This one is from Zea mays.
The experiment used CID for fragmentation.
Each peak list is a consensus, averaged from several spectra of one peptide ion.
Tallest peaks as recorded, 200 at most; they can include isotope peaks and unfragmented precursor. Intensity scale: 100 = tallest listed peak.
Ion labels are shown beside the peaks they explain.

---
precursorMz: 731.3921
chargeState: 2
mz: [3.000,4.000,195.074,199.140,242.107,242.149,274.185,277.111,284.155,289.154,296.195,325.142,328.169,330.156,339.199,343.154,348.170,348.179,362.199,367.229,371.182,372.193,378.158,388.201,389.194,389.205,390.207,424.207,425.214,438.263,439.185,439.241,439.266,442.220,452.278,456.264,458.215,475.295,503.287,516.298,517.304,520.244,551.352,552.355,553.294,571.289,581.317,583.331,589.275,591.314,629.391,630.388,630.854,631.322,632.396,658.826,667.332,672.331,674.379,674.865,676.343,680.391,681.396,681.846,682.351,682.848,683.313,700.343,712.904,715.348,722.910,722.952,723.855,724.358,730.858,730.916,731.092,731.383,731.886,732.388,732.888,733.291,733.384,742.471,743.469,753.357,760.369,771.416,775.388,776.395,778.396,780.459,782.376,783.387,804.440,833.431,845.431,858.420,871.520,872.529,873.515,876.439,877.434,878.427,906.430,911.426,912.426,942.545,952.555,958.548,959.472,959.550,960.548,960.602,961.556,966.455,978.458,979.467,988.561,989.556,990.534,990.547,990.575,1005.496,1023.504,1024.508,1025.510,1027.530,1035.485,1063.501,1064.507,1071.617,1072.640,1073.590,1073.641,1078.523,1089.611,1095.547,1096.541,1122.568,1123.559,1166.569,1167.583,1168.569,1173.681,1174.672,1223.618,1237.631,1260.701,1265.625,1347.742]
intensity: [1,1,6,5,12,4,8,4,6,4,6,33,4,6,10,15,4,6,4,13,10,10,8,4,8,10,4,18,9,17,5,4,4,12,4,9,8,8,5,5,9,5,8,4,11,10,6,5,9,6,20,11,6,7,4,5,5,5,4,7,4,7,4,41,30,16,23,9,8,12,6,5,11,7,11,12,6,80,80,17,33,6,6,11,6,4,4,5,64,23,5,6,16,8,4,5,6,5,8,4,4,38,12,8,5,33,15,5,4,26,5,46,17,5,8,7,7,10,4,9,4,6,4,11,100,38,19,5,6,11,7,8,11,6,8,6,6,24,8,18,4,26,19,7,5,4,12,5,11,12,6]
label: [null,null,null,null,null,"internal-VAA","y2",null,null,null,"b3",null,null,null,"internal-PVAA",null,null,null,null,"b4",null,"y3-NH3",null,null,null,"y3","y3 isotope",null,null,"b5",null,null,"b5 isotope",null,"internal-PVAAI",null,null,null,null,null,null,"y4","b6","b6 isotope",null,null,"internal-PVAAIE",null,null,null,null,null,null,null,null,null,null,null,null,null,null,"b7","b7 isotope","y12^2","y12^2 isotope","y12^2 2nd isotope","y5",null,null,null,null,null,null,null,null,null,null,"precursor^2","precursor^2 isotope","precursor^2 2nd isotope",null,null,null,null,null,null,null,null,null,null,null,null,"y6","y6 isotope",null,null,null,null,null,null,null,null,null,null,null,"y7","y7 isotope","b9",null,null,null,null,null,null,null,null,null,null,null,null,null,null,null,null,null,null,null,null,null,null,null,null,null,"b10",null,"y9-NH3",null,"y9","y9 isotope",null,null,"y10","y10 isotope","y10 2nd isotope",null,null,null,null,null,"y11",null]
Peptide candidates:
1. VPVAAIEVYMDVR, confident
Chemical formula: C66H108N16O19S
Calculated monoisotopic mass: 1460.7697 Da